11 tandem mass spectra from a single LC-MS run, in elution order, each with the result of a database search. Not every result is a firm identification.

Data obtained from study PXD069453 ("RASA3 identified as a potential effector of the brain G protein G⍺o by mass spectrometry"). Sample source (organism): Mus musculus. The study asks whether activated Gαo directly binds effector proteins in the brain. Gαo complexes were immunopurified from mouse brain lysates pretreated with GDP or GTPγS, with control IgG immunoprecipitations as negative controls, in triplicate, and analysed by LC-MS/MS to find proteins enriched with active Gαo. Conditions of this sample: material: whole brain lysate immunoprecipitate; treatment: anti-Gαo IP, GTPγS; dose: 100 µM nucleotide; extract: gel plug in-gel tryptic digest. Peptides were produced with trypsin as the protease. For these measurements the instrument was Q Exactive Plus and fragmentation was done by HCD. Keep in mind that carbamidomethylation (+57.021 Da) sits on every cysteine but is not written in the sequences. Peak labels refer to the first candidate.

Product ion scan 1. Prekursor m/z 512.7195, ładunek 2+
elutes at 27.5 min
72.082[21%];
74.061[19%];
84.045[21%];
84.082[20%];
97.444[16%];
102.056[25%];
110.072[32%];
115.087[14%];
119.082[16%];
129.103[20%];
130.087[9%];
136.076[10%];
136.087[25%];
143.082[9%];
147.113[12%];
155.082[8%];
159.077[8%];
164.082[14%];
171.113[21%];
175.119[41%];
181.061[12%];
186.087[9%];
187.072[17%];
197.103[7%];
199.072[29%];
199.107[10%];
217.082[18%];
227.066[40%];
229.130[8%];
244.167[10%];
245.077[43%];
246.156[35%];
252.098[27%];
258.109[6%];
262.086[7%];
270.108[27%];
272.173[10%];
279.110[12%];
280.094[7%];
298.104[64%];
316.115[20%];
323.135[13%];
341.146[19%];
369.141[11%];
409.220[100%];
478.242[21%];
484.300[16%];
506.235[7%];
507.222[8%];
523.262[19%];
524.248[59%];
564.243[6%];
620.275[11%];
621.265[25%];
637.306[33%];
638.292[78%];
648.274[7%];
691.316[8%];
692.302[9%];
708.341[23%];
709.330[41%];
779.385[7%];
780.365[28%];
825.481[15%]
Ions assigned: y1 = 175.119, y2 = 246.156, y3 = 409.220, y4 = 524.248, y5 = 638.292, y6 = 709.330, y7 = 780.365, b2 = 245.077, b3 = 316.115, y2-NH3 = 229.130, y4-H2O = 506.235, y4-NH3 = 507.222, y5-NH3 = 621.265, y6-NH3 = 692.302, b2-H2O = 227.066, b3-H2O = 298.104, b4-H2O = 369.141, a1 = 102.056, a2 = 217.082, internal AA-CO = 115.087, internal AA = 143.082, internal DA-CO = 159.077, internal AN = 186.087, internal DA = 187.072, internal DAA = 258.109, imm(E-H2O) = 84.045, imm(Y) = 136.076
Candidates, best first:
* EDAANN(deam)YAR (0.85)
* EDAAN(deam)NYAR (0.15)
Localization is not certain.
Mass error: -1.3 ppm
Bond coverage: 7 of 8
Residues the ladder does not order: E1-D2

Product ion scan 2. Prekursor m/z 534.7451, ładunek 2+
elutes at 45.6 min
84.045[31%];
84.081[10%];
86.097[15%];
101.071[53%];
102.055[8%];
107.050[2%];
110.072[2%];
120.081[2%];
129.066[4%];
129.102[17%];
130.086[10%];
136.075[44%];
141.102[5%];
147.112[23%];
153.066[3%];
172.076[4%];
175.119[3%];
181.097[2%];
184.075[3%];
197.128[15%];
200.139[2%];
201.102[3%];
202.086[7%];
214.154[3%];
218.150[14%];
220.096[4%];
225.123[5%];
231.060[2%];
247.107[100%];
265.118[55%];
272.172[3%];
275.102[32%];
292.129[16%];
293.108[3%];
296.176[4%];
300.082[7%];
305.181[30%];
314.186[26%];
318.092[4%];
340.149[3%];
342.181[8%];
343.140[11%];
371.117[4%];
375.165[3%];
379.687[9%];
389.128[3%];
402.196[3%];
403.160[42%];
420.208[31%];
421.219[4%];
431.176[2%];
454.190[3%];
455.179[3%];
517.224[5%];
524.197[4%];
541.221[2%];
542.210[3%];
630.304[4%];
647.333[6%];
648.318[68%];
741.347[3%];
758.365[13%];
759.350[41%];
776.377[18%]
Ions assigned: y1 = 147.112, y2 = 218.150, y3 = 305.181, y4 = 420.208, y6 = 648.318, y7 = 776.377, y1-H2O = 129.102, y1-NH3 = 130.086, y2-H2O = 200.139, y4-H2O = 402.196, y6-H2O = 630.304, y7-H2O = 758.365, y7-NH3 = 759.350, y7-H2O++ = 379.687, b2-H2O = 275.102, b3-H2O = 403.160, b4-NH3 = 517.224, a1 = 102.055, a2 = 265.118, internal N(deam)D = 231.060, internal YQ = 292.129, internal N(deam)DS-H2O = 300.082, internal N(deam)DS = 318.092, internal N(deam)DSA = 389.128, internal LN(deam)DS = 431.176, imm(E-H2O) = 84.045, imm(K-NH3) = 84.081, imm(L/I) = 86.097, imm(Q) = 101.071, imm(Y) = 136.075
Candidates, best first:
* EYQLN(deam)DSAK (0.99)
Mass error: -1.4 ppm
Bond coverage: 6 of 8
From protein: Guanine nucleotide-binding protein G(o) subunit alpha (Gnao1, P18872)
Residues the ladder does not order: E1-Y2, L4-N5

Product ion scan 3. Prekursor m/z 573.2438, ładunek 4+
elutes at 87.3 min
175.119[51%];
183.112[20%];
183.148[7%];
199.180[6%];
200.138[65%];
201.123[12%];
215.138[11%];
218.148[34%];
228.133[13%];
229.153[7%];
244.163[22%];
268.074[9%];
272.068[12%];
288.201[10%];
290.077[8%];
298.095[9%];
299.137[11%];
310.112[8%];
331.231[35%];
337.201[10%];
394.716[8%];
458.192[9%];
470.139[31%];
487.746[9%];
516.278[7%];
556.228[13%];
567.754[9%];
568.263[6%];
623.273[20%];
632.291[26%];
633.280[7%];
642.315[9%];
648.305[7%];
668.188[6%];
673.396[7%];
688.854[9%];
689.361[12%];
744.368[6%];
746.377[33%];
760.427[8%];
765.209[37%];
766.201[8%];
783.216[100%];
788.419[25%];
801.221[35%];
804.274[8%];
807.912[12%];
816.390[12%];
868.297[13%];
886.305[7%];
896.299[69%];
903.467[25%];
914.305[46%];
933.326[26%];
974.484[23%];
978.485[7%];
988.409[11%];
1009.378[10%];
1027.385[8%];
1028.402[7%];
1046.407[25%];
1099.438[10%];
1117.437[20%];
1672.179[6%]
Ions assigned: none
Candidates, best first: none found

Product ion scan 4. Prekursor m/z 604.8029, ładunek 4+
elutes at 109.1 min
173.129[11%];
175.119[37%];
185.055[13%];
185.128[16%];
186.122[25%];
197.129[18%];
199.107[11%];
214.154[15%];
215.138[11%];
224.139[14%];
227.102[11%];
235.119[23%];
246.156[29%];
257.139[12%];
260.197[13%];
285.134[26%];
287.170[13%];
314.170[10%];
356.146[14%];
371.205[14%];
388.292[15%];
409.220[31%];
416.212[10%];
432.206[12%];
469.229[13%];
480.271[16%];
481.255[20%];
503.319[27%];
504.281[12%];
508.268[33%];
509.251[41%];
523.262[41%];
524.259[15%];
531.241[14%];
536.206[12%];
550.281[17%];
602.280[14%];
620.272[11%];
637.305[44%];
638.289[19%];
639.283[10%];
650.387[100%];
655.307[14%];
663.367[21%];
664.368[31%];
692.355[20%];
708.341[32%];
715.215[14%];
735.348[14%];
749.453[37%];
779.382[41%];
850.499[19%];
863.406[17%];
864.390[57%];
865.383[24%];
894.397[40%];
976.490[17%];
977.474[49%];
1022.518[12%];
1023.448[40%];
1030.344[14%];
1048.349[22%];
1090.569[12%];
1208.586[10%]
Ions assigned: y1 = 175.119, y2 = 246.156, y3 = 409.220, y4 = 523.262, y5 = 637.305, y6 = 708.341, y7 = 779.382, y8 = 894.397, y9 = 1023.448, y12++ = 655.307, b13+++ = 508.268, y5-NH3 = 620.272, b2-H2O = 224.139, b3-H2O = 371.205, b4-NH3 = 509.251, b6-NH3 = 735.348, b7-H2O = 863.406, b7-NH3 = 864.390, b7-H2O++ = 432.206, b8-H2O = 976.490, b8-NH3 = 977.474, a2 = 214.154, internal GK = 186.122, internal IT-H2O = 197.129, internal PE-CO = 199.107, internal IT = 215.138, internal PE = 227.102, internal HP = 235.119, internal FH-CO = 257.139, internal FH = 285.134, internal TGK = 287.170, internal PEQ(deam) = 356.146, internal TGKE = 416.212, internal PEQ(deam)L = 469.229
Candidates, best first:
* QLFHPEQ(deam)LITGKEDAANNYAR (0.90)
Mass error: +0.3 ppm
Bond coverage: 10 of 20
Residues the ladder does not order: Q1-I9, T10-K12

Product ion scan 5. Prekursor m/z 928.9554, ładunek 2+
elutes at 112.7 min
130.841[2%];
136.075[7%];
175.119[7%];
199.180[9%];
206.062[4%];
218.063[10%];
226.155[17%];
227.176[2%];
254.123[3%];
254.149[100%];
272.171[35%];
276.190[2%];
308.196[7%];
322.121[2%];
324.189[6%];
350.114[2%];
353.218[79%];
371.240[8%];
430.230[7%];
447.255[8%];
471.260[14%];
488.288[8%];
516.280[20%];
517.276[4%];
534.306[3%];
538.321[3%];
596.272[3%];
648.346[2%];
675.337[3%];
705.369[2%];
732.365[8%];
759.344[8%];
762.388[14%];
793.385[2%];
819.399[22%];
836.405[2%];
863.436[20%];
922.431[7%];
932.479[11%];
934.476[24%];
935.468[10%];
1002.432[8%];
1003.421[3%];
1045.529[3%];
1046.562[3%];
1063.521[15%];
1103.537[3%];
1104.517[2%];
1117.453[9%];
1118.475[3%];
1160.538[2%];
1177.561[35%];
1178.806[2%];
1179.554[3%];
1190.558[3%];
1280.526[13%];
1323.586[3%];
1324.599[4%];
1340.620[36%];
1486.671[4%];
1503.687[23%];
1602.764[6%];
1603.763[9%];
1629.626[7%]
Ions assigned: y1 = 175.119, y2 = 272.171, y3 = 371.240, y4 = 534.306, y5 = 648.346, y6 = 762.388, b12 = 1323.586, b13 = 1486.671, y4-NH3 = 517.276, imm(Y) = 136.075, b12 isotope = 1324.599
Candidates, best first:
* INVYYNEAAGNNYVPR (0.40)
* none of these (0.60)

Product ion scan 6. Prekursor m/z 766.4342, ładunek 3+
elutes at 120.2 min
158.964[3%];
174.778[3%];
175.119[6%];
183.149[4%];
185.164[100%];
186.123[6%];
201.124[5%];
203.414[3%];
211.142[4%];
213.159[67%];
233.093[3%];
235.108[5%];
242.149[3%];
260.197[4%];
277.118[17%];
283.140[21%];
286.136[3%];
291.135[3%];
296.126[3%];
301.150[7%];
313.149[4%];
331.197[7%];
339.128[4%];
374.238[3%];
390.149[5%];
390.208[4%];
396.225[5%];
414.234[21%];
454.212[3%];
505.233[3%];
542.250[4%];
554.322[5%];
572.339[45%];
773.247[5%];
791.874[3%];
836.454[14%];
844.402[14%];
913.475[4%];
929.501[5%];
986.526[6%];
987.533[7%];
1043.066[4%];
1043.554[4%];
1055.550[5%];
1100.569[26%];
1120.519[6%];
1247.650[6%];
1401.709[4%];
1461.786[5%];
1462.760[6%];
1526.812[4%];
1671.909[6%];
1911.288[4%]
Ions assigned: y2 = 260.197, y3 = 374.238, y5 = 572.339, y9 = 1100.569, y10 = 1247.650, y14 = 1671.909, y14++ = 836.454, y17++ = 986.526, y18++ = 1043.066, b2 = 213.159, y5-H2O = 554.322, a2 = 185.164, internal PI-CO = 183.149, internal GK = 186.123, internal PI = 211.142, internal N(deam)GK = 301.150, internal PTN = 313.149, internal IN(deam)GK = 414.234
Candidates, best first:
* LVIN(deam)GKPITIFQERDPTNIK (0.40)
* none of these (0.60)

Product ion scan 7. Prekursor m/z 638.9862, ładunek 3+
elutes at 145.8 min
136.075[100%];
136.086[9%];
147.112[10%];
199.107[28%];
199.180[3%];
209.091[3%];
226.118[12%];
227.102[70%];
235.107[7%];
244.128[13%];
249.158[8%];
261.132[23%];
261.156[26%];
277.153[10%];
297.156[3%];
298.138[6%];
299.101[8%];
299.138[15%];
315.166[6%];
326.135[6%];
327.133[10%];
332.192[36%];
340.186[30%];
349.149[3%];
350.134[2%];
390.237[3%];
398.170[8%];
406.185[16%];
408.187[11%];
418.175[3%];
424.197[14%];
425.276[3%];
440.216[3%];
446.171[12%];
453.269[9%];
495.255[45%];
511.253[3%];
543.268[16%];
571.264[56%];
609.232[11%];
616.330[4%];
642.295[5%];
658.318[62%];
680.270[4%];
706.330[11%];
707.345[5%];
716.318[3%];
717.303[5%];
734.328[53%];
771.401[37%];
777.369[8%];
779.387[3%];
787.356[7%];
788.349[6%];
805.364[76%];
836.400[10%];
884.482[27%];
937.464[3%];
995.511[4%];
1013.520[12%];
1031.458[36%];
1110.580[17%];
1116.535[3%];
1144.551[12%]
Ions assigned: y1 = 147.112, y2 = 261.156, y3 = 332.192, y4 = 495.255, y5 = 658.318, y6 = 771.401, y7 = 884.482, y8 = 1013.520, y9 = 1110.580, b2 = 261.132, b3 = 424.197, b4 = 571.264, b5 = 734.328, b6 = 805.364, b8 = 1031.458, b9 = 1144.551, y2-NH3 = 244.128, y3-NH3 = 315.166, y8-H2O = 995.511, b3-H2O = 406.185, b5-H2O = 716.318, b6-H2O = 787.356, a1 = 136.086, a4 = 543.268, a5 = 706.330, a6 = 777.369, internal PE-CO = 199.107, internal PE-H2O = 209.091, internal PE = 227.102, internal YA = 235.107, internal LY-CO = 249.158, internal LY = 277.153, internal APE = 298.138, internal YY-CO = 299.138, internal YY = 327.133, internal PEL = 340.186, internal YAN = 349.149, internal LLY = 390.237, internal YYA = 398.170, internal PYF = 408.187, internal LYY = 440.216, internal PELL = 453.269, internal LYYA = 511.253, internal PELLY = 616.330, internal PYFYA = 642.295, imm(Y) = 136.075
Candidates, best first:
* (+26)-HPYFYAPELLYYANK (0.80)
* none of these (0.20)

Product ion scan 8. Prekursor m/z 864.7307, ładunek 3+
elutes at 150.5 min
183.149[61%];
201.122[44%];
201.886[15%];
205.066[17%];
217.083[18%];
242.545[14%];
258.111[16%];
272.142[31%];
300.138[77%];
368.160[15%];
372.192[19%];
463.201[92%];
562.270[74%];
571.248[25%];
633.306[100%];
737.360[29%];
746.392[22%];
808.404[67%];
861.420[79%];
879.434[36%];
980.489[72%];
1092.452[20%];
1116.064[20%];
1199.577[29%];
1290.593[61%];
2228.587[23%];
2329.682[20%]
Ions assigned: y7 = 737.360, y8 = 808.404, y9 = 879.434, y10 = 980.489, b2 = 300.138, b3 = 463.201, b4 = 562.270, b5 = 633.306, b6 = 746.392, b7 = 861.420, a2 = 272.142, internal SL = 201.122
Candidates, best first:
* (+26)-LCYVALDFEQEM(ox)ATAASSSSLEK (0.40)
* none of these (0.60)

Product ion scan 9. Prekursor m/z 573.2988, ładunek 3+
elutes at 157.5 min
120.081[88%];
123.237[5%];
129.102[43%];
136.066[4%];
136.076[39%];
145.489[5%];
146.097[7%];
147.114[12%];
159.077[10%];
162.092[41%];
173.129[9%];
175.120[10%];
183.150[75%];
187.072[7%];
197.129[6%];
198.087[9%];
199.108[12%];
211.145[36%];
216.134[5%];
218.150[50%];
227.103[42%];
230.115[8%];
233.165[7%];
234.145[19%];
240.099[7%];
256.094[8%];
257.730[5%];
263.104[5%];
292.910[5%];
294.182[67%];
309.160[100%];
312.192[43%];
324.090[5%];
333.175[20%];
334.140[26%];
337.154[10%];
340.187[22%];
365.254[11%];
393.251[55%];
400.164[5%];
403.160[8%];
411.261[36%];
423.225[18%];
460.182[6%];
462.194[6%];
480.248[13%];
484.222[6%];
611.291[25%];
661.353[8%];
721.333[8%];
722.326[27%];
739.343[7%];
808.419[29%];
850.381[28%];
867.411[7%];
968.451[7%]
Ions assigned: y1 = 147.114, y2 = 218.150, y3 = 333.175, y4 = 480.248, y5 = 611.291, y6 = 739.343, y7 = 867.411, y8 = 968.451, b2 = 211.145, b3 = 312.192, b4 = 411.261, y1-H2O = 129.102, y6-H2O = 721.333, y6-NH3 = 722.326, y7-NH3 = 850.381, b3-H2O = 294.182, b4-H2O = 393.251, a2 = 183.150, internal DA-CO = 159.077, internal DA = 187.072, internal VP = 197.129, internal PE-CO = 199.108, internal PE = 227.103, internal TQ = 230.115, internal FD = 263.104, internal FDA = 334.140, internal PEL = 340.187, imm(F) = 120.081
Candidates, best first:
* (+26)-ALTVPELTQQMFDAK (0.90)
Mass error: -0.6 ppm
Bond coverage: 11 of 14
Residues the ladder does not order: A1-L2, P5-L7

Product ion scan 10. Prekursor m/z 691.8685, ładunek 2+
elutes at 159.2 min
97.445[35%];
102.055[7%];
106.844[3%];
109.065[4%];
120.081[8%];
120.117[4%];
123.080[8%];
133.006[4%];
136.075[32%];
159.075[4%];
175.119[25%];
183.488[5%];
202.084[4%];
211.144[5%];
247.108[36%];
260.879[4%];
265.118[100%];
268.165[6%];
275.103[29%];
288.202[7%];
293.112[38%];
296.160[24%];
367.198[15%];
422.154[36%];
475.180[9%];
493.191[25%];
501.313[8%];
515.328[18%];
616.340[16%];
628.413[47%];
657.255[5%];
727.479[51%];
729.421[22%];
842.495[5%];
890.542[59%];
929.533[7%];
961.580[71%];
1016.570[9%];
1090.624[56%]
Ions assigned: y1 = 175.119, y2 = 288.202, y4 = 515.328, y5 = 628.413, y6 = 727.479, y7 = 890.542, y8 = 961.580, y9 = 1090.624, b2 = 293.112, b3 = 422.154, b4 = 493.191, b2-H2O = 275.103, b4-H2O = 475.180, a1 = 102.055, a2 = 265.118, imm(Y) = 136.075
Candidates, best first:
* (ac)-SYEAYVLNIIR (0.80)
* none of these (0.20)

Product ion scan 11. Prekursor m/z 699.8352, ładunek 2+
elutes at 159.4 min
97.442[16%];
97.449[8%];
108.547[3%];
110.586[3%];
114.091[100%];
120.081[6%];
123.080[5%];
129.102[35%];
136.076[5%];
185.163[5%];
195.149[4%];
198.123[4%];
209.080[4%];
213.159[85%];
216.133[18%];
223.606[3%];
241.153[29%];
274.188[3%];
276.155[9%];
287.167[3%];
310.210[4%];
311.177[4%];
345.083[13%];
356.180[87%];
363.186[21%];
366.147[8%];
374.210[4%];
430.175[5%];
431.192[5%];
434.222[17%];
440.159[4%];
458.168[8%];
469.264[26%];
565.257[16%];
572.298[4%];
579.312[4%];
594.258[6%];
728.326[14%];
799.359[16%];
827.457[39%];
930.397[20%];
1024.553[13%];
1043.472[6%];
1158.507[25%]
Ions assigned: y2 = 276.155, y3 = 363.186, y4 = 434.222, y5 = 565.257, y6 = 728.326, y7 = 799.359, y8 = 930.397, y9 = 1043.472, y10 = 1158.507, b2 = 241.153, b3 = 356.180, b4 = 469.264, a1 = 114.091, a2 = 213.159, internal SK-H2O = 198.123, internal SK = 216.133, internal MAY = 366.147, internal DLMA = 431.192, imm(Y) = 136.076
Candidates, best first:
* (ac)-VVDLMAYMASKE (0.85)
* none of these (0.15)
Mass error: -0.9 ppm
Bond coverage: 9 of 11
Residues the ladder does not order: V1-V2, K11-E12